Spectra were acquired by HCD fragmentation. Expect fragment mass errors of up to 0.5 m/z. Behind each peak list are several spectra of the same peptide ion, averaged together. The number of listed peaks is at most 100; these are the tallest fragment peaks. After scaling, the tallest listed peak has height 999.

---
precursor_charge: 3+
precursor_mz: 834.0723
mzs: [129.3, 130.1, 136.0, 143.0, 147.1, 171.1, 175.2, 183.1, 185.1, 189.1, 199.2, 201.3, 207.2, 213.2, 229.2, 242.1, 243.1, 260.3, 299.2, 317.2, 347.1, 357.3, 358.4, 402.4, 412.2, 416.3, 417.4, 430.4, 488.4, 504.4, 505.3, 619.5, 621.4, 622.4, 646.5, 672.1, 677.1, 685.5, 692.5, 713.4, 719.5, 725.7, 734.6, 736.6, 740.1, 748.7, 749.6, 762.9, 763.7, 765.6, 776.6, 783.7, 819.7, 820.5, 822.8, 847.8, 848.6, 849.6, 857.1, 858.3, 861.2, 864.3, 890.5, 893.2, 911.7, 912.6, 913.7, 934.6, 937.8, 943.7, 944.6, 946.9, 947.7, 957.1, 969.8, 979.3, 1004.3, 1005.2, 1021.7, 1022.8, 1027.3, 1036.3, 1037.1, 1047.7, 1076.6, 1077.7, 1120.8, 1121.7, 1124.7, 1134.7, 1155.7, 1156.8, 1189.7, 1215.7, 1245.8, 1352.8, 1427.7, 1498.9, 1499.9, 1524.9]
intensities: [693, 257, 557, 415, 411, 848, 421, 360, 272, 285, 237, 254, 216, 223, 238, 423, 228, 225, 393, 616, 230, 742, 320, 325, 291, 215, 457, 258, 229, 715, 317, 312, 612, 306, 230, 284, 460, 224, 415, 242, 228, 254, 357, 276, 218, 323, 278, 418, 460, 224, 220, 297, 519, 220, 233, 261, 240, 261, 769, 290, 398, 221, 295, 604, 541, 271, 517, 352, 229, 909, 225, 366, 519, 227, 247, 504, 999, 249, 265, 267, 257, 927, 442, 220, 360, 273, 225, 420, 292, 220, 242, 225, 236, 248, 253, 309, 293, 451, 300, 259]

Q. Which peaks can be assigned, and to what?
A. y1-H2O (129.3), imm(Y) (136.0), y1 (147.1), b2 (189.1), b3-H2O or y2-H2O (242.1), y2 (260.3), b4 (317.2), y3 (357.3), b5-H2O (412.2), b5 (430.4), y4 (504.4), y4 M+1 (505.3), y5 (619.5), y11++ (677.1), y6 or y12++ (734.6), y13++ (762.9), y14++ (819.7), y7 (890.5), y15++ (893.2), y16++ (943.7), y17++ (979.3), y18++ (1036.3), y9 (1076.6), y9 M+1 (1077.7), y10 (1189.7), y11 (1352.8), y13 (1524.9)

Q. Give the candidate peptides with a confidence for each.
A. STAGLNATM(ox)IGDYLGERDDFPLK
Conf.: near certain

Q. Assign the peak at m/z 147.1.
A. m/z 147.1 is y1: the last residue (K), charge 1+.